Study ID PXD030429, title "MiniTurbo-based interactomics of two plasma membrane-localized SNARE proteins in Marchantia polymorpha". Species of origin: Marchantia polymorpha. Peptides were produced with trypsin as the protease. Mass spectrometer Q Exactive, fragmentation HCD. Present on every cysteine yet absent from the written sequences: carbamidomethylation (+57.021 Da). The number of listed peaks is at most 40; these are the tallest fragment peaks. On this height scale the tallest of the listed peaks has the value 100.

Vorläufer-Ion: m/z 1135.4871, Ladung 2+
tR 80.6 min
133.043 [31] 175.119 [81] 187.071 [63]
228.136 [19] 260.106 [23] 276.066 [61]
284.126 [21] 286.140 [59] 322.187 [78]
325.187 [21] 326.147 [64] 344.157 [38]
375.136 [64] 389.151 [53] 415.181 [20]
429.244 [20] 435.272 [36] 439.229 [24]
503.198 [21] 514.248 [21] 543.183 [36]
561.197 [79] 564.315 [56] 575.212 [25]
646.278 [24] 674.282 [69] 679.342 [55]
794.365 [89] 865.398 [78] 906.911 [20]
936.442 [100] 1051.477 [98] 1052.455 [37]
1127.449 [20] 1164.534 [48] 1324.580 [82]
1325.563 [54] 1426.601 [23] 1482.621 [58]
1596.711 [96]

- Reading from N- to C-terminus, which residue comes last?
  Arginine (R)

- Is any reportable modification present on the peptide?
  Negative.

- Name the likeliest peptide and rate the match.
  GEVCDINGTCLDAADDELFR 99%

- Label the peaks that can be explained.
  175.119	y1
322.187	y2
435.272	y3
564.315	y4
679.342	y5
794.365	y6
865.398	y7
936.442	y8
1051.477	y9
1324.580	y11
1596.711	y14
187.071	b2
286.140	b3
561.197	b5
674.282	b6
543.183	b5-H2O
228.136	internal IN
260.106	internal VC
276.066	internal CD
375.136	internal VCD
389.151	internal EVC
133.043	imm C(cam)

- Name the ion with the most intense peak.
  For m/z 936.442, the assignment is y8: the last 8 residues (AADDELFR), charge 1+.

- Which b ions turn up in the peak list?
  b2, b3, b5 and b6.

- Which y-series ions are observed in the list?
  y1, y2, y3, y4, y5, y6, y7, y8, y9, y11 and y14.

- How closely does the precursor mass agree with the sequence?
  From the calculated m/z, 1135.4886, an error of -1.3 ppm follows.